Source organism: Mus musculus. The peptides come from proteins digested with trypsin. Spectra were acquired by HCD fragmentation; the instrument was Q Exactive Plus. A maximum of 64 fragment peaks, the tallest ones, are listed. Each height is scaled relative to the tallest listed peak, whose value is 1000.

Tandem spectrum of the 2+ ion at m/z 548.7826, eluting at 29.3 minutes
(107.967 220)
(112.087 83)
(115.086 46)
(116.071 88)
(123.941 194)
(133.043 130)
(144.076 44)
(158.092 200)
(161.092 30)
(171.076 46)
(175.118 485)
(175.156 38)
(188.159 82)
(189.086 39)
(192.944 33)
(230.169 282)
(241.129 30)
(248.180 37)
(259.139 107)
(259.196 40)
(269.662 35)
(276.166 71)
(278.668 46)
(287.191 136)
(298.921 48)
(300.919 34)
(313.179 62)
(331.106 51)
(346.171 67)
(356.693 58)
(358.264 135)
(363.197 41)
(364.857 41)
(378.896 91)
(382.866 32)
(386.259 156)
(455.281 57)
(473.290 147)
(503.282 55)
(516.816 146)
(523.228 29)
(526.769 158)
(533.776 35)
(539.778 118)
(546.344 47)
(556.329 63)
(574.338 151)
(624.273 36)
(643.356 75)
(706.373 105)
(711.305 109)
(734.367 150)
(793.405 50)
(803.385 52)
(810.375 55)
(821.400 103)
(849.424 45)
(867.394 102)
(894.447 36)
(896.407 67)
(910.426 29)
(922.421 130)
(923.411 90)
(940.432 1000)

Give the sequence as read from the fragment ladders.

A precursor at m/z 548.7826 with charge 2+ means a neutral mass of 1095.551 Da.

y-ion ladder, read starting at the C-terminus, from H2O plus a proton (19.018):
y1 175.118: +156.100 = R
y2 276.166: +101.048 = T
y3 363.197: +87.031 = S
y4 523.228: +160.031 = C(+57.02)
y5 624.273: +101.045 = T
y6 711.305: +87.032 = S
y7 810.375: +99.070 = V
From the final y ion to the whole peptide (MH+): 286.18 = G with the terminal +229.16

The b series is read from the N-terminus and starts from a proton (1.007):
b1 287.191: +286.184 = G with the terminal +229.16
b2 386.259: +99.068 = V
b3 473.290: +87.031 = S
b4 574.338: +101.048 = T
b5 734.367: +160.029 = C(+57.02)
b6 821.400: +87.033 = S
Step from the last b ion to MH+ less water: 257.15 = a gap, perhaps R + T

The peptide that matches is (+229.16)-GVSTC(+57.02)STR, with a calculated mass of 1095.555 Da.

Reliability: very high
Assigned peaks: 175.118 [y1] | 276.166 [y2] | 363.197 [y3] | 523.228 [y4] | 624.273 [y5] | 711.305 [y6] | 810.375 [y7] | 287.191 [b1] | 386.259 [b2] | 473.290 [b3] | 574.338 [b4] | 734.367 [b5] | 821.400 [b6] | 158.092 [y1-NH3] | 259.139 [y2-NH3] | 346.171 [y3-NH3] | 455.281 [b3-H2O] | 556.329 [b4-H2O] | 803.385 [b6-H2O] | 259.196 [a1] | 358.264 [a2] | 546.344 [a4] | 706.373 [a5] | 793.405 [a6] | 539.778 [precursor-H2O++] | 112.087 [imm R-NH3] | 133.043 [imm C(cam)] | 230.169 [intact tag]